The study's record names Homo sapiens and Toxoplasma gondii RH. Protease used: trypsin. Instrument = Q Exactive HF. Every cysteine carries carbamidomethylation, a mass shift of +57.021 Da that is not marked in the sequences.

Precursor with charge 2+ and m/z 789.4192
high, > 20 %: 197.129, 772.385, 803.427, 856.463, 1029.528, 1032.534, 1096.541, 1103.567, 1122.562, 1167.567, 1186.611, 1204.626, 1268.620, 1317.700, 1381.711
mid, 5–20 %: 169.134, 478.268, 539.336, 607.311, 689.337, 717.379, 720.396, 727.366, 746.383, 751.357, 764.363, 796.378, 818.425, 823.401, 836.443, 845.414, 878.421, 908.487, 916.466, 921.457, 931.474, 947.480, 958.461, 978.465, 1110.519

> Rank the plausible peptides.
PVITATQM(+15.99)LESMIK (0.99)

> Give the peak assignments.
169.13: a2 | 197.13: b2 | 478.27: y4 | 607.31: y5 | 720.40: y6 | 978.47: y8-NH3 | 1032.53: y9-CH4SO | 1096.54: y9 | 1167.57: y10 | 1204.63: y11-CH4SO | 1268.62: y11 | 1317.70: y12-CH4SO | 1381.71: y12